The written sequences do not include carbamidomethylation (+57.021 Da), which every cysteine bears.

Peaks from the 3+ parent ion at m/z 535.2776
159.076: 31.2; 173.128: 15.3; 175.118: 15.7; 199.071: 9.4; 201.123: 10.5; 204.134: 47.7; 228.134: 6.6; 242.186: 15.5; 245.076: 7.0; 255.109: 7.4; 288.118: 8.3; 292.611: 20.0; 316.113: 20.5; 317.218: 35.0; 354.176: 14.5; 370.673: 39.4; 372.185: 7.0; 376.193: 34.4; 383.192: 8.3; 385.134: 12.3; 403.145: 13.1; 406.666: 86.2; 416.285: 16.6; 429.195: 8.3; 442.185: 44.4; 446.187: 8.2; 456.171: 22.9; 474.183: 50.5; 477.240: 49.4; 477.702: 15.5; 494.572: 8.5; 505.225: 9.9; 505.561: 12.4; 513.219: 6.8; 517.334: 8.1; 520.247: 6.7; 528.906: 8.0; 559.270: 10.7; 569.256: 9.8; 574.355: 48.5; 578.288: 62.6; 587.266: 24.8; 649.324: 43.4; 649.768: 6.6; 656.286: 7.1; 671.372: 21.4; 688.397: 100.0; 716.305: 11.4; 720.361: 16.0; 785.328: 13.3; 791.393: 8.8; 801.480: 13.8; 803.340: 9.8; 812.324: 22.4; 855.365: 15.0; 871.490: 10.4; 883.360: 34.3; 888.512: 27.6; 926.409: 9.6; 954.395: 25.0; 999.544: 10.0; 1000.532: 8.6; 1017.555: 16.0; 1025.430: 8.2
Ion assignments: 204.134 y_2+ +GK, 317.218 y_3+ +I, 416.285 y_4+ +V, 517.334 y_5+ +T, 574.355 y_6+ +G, 688.397 y_7+ +N, 801.480 y_8+ +L, 888.512 y_9+ +S, 1017.555 y_10+ +E, 159.076 b_2+ +SA, 288.118 b_3+ +E, 403.145 b_4+ +D, 474.183 b_5+ +A, 587.266 b_6+ +I, 716.305 b_7+ +E, 803.340 b_8+ +S, 671.372 y_7-NH3+, 871.490 y_9-NH3+, 999.544 y_10-H2O+, 1000.532 y_10-NH3+, 385.134 b_4-H2O+, 456.171 b_5-H2O+, 569.256 b_6-H2O+, 785.328 b_8-H2O+, 446.187 a_5+, 559.270 a_6+, 173.128 internal-SL-CO, 201.123 internal-SL, 228.134 internal-LN, 245.076 internal-ED, 316.113 internal-AED, 372.185 internal-SLNG, 429.195 internal-EDAI
Candidate: SAEDAIESLNGTVIGK, secure
Monoisotopic mass: 1602.8101 Da
Precursor mass error: +0.6 ppm

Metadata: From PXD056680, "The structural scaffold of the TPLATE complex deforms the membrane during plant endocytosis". Species: Arabidopsis thaliana. Protease: trypsin.